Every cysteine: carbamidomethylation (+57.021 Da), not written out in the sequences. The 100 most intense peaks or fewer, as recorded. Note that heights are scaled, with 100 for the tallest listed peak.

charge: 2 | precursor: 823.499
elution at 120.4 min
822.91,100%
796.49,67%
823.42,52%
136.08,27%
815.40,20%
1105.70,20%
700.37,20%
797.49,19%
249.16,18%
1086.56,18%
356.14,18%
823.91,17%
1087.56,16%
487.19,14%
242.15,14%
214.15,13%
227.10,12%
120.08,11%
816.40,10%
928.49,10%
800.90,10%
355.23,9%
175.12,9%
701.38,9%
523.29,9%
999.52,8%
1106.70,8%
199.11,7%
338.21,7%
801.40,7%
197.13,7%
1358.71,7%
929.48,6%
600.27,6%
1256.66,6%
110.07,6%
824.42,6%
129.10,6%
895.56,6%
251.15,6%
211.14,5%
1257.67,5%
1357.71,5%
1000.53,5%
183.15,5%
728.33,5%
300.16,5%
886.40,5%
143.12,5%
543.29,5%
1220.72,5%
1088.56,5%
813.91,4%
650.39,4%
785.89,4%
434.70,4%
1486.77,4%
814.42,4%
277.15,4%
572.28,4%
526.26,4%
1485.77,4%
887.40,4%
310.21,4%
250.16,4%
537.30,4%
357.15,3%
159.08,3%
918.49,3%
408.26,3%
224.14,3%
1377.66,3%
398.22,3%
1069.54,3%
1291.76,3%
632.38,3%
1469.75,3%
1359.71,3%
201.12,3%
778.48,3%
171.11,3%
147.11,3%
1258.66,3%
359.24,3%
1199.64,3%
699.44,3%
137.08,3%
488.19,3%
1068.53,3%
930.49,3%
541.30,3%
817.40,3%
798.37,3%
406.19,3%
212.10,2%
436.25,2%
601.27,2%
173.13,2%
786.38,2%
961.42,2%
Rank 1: QLLADPLVPPQLTIK
P(correct): 0.99
Elemental formula: C77H132N18O21; Bond coverage: 8 of 14; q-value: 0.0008; Peptide ends: one end was not made by the enzyme; Residues whose order the peaks leave open: Q1-L2, P6-L7, P10-I14
Annotated peaks: y(1) at 147.11; y(6) at 699.44; y(7) at 796.49; y(8) at 895.56; y(10) at 1105.70; y(11) at 1220.72; y(12) at 1291.76; b(2) at 242.15; b(3) at 355.23; b(5) at 541.30; y(1)-18 at 129.10; y(7)-18 at 778.48; b(2)-18 at 224.14; b(3)-17 at 338.21; b(4)-18 at 408.26; b(5)-18 at 523.29; a(2) at 214.15; int(LAD) at 300.16; int(PLV) at 310.21; int(PPQL) at 436.25; int(PPQLT) at 537.30; int(PLVPPQ) at 632.38; int(PPQLTI) at 650.39; y(7) isotope at 797.49; y(10) isotope at 1106.70

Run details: Sample: Bos taurus. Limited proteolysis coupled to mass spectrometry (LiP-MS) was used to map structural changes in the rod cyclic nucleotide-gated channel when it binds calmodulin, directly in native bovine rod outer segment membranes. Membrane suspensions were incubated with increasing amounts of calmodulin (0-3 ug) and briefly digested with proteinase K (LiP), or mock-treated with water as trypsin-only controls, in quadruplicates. The sample: material: rod outer segment membranes. Cleavage enzyme: trypsin. Acquisition: HCD on Orbitrap Exploris 480.